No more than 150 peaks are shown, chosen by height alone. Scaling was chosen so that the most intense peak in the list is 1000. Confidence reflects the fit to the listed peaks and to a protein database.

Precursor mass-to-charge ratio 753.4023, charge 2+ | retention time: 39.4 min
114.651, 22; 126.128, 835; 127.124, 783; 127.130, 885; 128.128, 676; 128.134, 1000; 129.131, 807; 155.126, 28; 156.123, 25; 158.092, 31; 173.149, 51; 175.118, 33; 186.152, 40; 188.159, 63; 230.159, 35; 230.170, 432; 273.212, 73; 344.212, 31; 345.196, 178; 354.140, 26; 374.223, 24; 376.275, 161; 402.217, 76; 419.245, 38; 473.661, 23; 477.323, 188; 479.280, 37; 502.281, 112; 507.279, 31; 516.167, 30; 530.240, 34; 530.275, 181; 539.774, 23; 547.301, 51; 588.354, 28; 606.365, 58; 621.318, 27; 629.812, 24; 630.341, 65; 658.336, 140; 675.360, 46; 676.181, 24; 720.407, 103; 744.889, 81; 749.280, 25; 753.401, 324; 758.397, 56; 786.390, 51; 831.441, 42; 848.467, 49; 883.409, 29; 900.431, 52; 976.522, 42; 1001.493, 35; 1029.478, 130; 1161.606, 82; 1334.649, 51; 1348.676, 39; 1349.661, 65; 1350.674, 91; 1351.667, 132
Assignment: [TMT6plex]-DGQQQNETK[TMT6plex]
Est. probability: 99%
Lower-ranked matches: none
Calculated monoisotopic mass: 1504.7887 Da | Protein match: MAP7 domain-containing protein 3 (MAP7D3, Q8IWC1) | Taxon: Homo sapiens
Peak annotations:
tag reporter: 128.13
tag reporter: 127.13
tag reporter: 126.13
tag reporter: 129.13
tag reporter: 127.12
tag reporter: 128.13
cleaved tag: 230.17
precursor^2: 753.40
y(2): 477.32
b(3): 530.28
b(1): 345.20
y(1): 376.28
b(4): 658.34
b(7): 1029.48
a(3): 502.28
y(4): 720.41
y(8): 1161.61
precursor-NH3^2: 744.89
b(2): 402.22
a(4): 630.34
y(3): 606.37
a(5): 758.40
b(6): 900.43
b(5): 786.39
y(5): 848.47
y(6): 976.52
y(5)-NH3: 831.44
b(6)-NH3: 883.41
y(3)-H2O: 588.35
a(2): 374.22

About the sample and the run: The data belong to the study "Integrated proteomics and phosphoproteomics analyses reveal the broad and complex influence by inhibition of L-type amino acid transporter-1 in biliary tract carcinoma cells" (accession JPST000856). The sample material stems from Homo sapiens. Recorded for this sample: strain: HuCCT1; material: biliary tract cancer cells; extract: whole proteome. Cleaved with trypsin. The peptides were measured on Q Exactive.